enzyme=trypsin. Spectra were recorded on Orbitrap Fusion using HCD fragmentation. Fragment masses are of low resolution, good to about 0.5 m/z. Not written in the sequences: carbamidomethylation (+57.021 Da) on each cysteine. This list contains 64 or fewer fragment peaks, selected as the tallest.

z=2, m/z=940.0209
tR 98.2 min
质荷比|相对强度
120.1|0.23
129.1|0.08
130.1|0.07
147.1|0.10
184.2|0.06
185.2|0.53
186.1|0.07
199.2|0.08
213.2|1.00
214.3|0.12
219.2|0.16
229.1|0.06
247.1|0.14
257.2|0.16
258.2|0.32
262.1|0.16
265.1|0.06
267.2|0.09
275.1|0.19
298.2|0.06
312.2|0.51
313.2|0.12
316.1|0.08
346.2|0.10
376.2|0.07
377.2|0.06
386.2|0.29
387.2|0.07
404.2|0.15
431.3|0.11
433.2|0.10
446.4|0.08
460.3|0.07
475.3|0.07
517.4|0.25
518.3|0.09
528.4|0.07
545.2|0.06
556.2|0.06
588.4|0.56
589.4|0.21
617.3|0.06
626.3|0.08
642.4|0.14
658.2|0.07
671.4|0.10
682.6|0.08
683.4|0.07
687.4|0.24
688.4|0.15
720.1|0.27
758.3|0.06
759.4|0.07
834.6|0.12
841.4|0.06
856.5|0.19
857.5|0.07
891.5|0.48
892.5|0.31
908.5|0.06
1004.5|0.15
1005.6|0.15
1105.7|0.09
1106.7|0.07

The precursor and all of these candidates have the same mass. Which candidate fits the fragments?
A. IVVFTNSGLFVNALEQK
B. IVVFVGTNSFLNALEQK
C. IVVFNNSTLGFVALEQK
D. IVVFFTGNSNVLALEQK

Answer: C
Looking at matched b and y ions, we get 7 for A, 7 for B, 13 for C and 7 for D.

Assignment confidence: 99%
Ion assignments:
213.2: b2
588.4: y5
185.2: a2
312.2: b3
891.5: y8
258.2: y2-NH3
892.5: y8 isotope
386.2: y3-H2O
517.4: y4
687.4: y6 or b6
120.1: F immonium
589.4: y5 isotope
275.1: y2
257.2: y2-H2O
1004.5: y9
404.2: y3
834.6: y7
431.3: a4
147.1: y1
518.3: y4 isotope
1105.7: y10
446.4: y8++
129.1: y1-H2O
1106.7: y10 isotope